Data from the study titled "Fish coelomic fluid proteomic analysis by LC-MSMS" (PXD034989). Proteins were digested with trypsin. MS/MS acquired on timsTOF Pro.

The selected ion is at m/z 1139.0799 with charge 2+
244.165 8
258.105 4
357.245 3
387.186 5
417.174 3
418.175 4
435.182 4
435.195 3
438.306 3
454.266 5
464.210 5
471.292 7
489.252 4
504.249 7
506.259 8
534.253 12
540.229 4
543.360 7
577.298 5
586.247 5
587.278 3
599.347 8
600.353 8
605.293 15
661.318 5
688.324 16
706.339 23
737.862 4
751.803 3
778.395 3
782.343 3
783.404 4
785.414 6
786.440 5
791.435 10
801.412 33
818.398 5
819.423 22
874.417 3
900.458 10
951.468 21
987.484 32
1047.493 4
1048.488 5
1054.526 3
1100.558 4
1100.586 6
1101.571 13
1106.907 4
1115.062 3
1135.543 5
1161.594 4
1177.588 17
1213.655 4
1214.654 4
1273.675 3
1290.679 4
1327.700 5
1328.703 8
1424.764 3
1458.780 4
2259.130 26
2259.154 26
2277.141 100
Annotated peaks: 244.17 is y2 +PK, 357.25 is y3 +L, 471.29 is y4 +N, 599.35 is y5 +Q, 900.46 is y7 +DW, 987.48 is y8 +S, 1100.59 is y9 +L, 1213.66 is y10 +I, 1327.70 is y11 +N, 387.19 is b4, 534.25 is b5 +F, 605.29 is b6 +A, 706.34 is b7 +T, 819.42 is b8 +I, 1177.59 is b11 +MNI, 1290.68 is b12 +L, 454.27 is y4-NH3, 1101.57 is y19-H2O++, 587.28 is b6-H2O, 688.32 is b7-H2O, 801.41 is b8-H2O, 1047.49 is b10-NH3, 506.26 is a5, 577.30 is a6, 2277.14 is parent, 1048.49 is b10-NH3 M+1, 1214.65 is y10 M+1
Proposed peptides:
1. GITDFATIMNILSDWQNLPK: 99%
Monoisotopic mass: 2276.1511 Da; Explained intensity: 62%; Cleavages seen: 14 of 19; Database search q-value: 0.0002; Measured neutral mass: 2276.145 Da; Residues the ladder does not order: G1-D4, D14-W15, P19-K20